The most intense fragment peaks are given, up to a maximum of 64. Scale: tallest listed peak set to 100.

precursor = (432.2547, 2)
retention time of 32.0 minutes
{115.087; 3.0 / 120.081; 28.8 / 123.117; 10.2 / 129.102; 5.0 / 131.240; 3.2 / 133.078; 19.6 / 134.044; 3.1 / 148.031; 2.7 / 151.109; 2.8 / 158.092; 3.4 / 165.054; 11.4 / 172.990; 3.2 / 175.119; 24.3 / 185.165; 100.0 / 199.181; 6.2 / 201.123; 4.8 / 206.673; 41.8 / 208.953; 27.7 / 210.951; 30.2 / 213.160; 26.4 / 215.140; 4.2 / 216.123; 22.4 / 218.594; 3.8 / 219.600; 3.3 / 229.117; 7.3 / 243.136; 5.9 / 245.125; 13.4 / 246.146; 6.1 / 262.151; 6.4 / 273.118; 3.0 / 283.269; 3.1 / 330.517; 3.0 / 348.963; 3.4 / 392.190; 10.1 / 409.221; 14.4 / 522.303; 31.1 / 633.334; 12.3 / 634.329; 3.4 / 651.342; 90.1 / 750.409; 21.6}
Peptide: LVEIFSR
Posterior probability: 99%
Theoretical neutral mass: 862.4913 Da | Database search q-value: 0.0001 | Observed mass: 862.495 Da
Peak annotations: y1 175.12, y2 262.15, y3 409.22, y4 522.30, y5 651.34, y6 750.41, b2 213.16, y1-NH3 158.09, y2-NH3 245.13, y3-NH3 392.19, y5-H2O 633.33, a2 185.17, internal VE-CO 201.12, internal EI-CO 215.14, internal VE 229.12, internal EI 243.14, imm. F 120.08

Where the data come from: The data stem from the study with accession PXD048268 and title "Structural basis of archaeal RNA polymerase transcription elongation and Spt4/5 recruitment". The sample is from Pyrococcus furiosus. Protein digestion was performed with trypsin. Instrument used: Q Exactive HF.